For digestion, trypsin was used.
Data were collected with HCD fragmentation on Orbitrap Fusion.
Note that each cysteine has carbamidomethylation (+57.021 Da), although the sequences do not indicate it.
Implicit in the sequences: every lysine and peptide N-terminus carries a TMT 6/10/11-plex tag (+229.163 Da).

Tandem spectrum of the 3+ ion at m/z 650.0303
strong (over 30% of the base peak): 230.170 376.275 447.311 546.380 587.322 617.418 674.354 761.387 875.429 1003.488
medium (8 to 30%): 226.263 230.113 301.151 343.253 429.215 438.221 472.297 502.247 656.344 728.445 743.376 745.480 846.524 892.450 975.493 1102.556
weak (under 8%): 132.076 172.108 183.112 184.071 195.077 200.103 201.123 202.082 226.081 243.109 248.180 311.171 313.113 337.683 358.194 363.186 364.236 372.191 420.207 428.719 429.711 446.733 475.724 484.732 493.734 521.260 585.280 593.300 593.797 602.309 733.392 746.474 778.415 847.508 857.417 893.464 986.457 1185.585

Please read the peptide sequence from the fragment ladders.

Taking the precursor at m/z 650.0303 with its charge of 3+, we get a neutral mass of 1947.069 Da.

y ions read from the C-terminal end; the starting point is water plus a proton (19.018):
y1 376.275: +357.257 = K(+229.16)
y2 447.311: +71.036 = A
y3 546.380: +99.069 = V
y4 617.418: +71.038 = A
y5 745.480: +128.062 = Q
y6 846.524: +101.044 = T
Spacing between the final y ion and MH+: 1101.55 = a stretch that the mass alone does not identify

b fragments, read from the N-terminus, starting with one proton (1.007):
b1 343.253: +342.246 = L/I with the terminal +229.16
b2 472.297: +129.044 = E
b3 587.322: +115.025 = D
b4 674.354: +87.032 = S
b5 761.387: +87.033 = S
b6 875.429: +114.042 = N
b7 1003.488: +128.059 = Q
b8 1102.556: +99.068 = V

Record: peptide LEDSSNQVTQAVAK, matched; mass 1947.068 Da, calculated. Caveat: nothing in these steps tells L from I.

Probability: 99%
Identified fragments: 172.108 (internal QA-CO) | 183.112 (internal VT-H2O) | 184.071 (internal SN-H2O) | 200.103 (internal QA) | 201.123 (internal VT) | 202.082 (internal SN) | 230.113 (internal TQ) | 230.170 (tag ion) | 243.109 (internal NQ) | 301.151 (internal TQA) | 343.253 (b1) | 376.275 (y1) | 447.311 (y2) | 472.297 (b2) | 546.380 (y3) | 587.322 (b3) | 617.418 (y4) | 656.344 (b4-H2O) | 674.354 (b4) | 728.445 (y5-NH3) | 733.392 (a5) | 743.376 (b5-H2O) | 745.480 (y5) | 761.387 (b5) | 846.524 (y6) | 857.417 (b6-H2O) | 875.429 (b6) | 975.493 (a7) | 986.457 (b7-NH3) | 1003.488 (b7) | 1102.556 (b8) | 1185.585 (b9-H2O)